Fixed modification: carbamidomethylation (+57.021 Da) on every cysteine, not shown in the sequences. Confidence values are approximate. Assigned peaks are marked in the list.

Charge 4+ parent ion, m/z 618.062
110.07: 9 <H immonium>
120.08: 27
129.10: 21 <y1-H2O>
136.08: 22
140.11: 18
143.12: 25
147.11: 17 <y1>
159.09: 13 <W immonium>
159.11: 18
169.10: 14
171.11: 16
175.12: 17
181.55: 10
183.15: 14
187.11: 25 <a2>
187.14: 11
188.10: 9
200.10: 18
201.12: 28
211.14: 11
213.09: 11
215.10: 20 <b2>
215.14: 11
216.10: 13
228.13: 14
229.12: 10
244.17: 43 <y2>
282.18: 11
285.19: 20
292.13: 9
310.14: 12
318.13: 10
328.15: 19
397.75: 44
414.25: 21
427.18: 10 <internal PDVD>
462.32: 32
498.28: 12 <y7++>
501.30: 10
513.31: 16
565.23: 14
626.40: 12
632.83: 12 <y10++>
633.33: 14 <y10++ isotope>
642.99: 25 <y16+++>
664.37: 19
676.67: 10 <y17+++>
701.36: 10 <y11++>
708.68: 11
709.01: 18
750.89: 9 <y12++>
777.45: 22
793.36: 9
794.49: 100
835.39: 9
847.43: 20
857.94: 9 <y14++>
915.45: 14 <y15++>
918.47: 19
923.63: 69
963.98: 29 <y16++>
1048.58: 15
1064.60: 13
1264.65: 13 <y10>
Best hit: VDINTPDVDVHGPDWHLK[+56.0262]MPK (leaning, 80%)
Measured neutral mass: 2468.219 Da

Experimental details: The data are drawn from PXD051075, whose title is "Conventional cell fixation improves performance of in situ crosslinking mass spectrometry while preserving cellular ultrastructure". Species in the dataset: Escherichia coli and Homo sapiens. Sample details: strain: A549; material: cells; treatment: no fixation; dose: 1 mM labeling reagent; time: 30 min labeling; medium: Ham's F-12K with 10% FBS. Proteins were proteolysed with trypsin. Which instrument and fragmentation? Orbitrap Eclipse and HCD.